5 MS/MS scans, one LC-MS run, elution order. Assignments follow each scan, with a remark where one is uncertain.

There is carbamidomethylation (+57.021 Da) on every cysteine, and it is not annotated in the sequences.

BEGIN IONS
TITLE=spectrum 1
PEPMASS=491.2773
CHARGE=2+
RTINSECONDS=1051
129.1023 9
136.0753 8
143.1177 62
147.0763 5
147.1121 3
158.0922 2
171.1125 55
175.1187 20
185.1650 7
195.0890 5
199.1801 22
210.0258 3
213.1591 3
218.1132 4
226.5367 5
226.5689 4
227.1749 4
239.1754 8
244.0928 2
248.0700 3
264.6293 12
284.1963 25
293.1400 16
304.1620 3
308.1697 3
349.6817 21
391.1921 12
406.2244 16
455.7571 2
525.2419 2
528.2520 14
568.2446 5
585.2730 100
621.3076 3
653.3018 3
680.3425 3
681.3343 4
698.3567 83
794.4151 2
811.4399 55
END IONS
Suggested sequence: AVIIGHSER [high, 99%]
Cleavages seen: 8 of 8
Organism: Fervidobacterium changbaicum
Peak identities: 585.2730 [y5] | 698.3567 [y6] | 143.1177 [a2] | 811.4399 [y7] | 171.1125 [b2] | 284.1963 [b3] | 199.1801 [int. II-CO] | 349.6817 [y6++] | 175.1187 [y1] | 293.1400 [y5++] | 406.2244 [y7++] | 528.2520 [y4] | 391.1921 [y3] | 264.6293 [y4++] | 185.1650 [int. VI-CO] | 568.2446 [y5-NH3] | 195.0890 [int. GH] | 681.3343 [y6-NH3] | 227.1749 [int. II] | 213.1591 [int. VI] | 680.3425 [y6-H2O] | 308.1697 [int. IGH] | 304.1620 [y2] | 794.4151 [y7-NH3] | 455.7571 [y8++] | 158.0922 [y1-NH3]

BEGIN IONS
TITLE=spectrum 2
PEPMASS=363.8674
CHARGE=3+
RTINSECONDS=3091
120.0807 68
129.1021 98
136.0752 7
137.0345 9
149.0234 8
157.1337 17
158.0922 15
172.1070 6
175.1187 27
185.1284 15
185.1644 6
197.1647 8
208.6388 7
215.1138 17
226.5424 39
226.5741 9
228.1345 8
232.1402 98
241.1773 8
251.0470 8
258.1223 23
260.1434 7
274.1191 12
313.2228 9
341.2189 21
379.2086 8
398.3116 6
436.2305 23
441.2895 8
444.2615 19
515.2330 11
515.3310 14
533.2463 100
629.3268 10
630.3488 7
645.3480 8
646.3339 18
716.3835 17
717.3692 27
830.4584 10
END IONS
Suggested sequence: MKIAIN[Ammonia-loss]GFGR [medium, 75%]
Peak identities: 533.2463 [y5] | 232.1402 [y2] | 120.0807 [F immonium] | 717.3692 [y7] | 175.1187 [y1] | 436.2305 [y4] | 444.2615 [b4] | 646.3339 [y6] | 215.1138 [y2-NH3] | 157.1337 [int. IA-CO] | 158.0922 [y1-NH3] | 185.1284 [int. IA] | 830.4584 [y8] | 313.2228 [int. KIA] | 379.2086 [y3] | 260.1434 [b2]

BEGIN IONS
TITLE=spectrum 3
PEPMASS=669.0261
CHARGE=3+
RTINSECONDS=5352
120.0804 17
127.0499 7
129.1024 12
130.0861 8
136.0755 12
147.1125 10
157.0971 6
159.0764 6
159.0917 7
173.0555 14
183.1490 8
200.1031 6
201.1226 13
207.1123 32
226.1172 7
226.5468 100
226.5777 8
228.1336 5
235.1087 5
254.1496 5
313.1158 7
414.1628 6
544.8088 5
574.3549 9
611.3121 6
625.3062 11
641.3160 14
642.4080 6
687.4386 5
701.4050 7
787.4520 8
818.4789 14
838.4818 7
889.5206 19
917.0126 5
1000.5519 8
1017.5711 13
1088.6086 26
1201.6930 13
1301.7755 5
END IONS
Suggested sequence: GDGTTTATVLAQAMIKEGLK [high, 99%]
Cleavages seen: 11 of 19
Organism: Fervidobacterium changbaicum
Peak identities: 1088.6086 [y10] | 889.5206 [y8] | 818.4789 [y7] | 173.0555 [b2] | 1017.5711 [y9] | 1201.6930 [y11] | 129.1024 [y1-H2O] | 147.1125 [y1] | 574.3549 [y5] | 787.4520 [y15++] | 130.0861 [y1-NH3] | 1000.5519 [y9-NH3] | 313.1158 [b4-H2O] | 701.4050 [y13++] | 414.1628 [b5-H2O] | 687.4386 [y6] | 917.0126 [y18++] | 544.8088 [y10++]

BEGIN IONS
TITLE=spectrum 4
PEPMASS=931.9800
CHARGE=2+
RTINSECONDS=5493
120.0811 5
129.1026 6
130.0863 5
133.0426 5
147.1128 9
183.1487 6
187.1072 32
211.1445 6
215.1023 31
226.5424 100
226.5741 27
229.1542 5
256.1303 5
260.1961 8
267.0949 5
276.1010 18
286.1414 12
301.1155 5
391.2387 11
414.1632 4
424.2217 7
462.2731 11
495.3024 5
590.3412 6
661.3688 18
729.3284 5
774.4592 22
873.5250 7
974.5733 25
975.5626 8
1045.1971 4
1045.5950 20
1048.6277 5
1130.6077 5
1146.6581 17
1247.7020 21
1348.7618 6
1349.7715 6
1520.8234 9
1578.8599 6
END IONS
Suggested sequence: DVAGDGTTTATVLAQAMIK [high, 99%]
Cleavages seen: 16 of 18
Organism: Fervidobacterium changbaicum
Peak identities: 187.1072 [a2] | 215.1023 [b2] | 974.5733 [y9] | 774.4592 [y7] | 1247.7020 [y12] | 1045.5950 [y10] | 661.3688 [y6] | 1146.6581 [y11] | 286.1414 [b3] | 391.2387 [y3] | 462.2731 [y4] | 147.1128 [y1] | 1520.8234 [y15] | 260.1961 [y2] | 873.5250 [y8] | 129.1026 [y1-H2O] | 1349.7715 [y13 isotope] | 590.3412 [y5] | 1348.7618 [y13] | 130.0863 [y1-NH3] | 301.1155 [int. AGDG]

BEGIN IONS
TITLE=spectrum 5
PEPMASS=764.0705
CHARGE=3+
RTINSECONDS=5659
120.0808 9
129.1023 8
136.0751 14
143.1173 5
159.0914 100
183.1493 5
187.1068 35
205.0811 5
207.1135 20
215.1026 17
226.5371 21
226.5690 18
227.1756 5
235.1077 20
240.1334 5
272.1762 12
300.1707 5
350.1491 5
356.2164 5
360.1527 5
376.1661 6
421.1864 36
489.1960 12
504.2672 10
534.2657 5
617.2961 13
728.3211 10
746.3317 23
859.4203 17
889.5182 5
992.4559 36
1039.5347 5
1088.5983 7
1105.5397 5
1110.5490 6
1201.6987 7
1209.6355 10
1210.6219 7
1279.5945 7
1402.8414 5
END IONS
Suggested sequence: DVAGDGTTTATVLAQAMIKEGLK [low, 60%]
Peak identities: 187.1068 [a2] | 215.1026 [b2] | 129.1023 [y1-H2O] | 1201.6987 [y11] | 1088.5983 [y10] | 889.5182 [y8]

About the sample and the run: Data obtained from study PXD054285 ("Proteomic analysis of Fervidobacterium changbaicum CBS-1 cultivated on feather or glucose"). The sample was taken from Fervidobacterium changbaicum. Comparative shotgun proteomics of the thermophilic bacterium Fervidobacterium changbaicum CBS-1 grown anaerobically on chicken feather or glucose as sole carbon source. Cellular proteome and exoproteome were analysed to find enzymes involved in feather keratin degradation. The sample: strain: CBS-1; genome: CP026721. Digestion: trypsin. For these measurements the instrument was Orbitrap Exploris 480.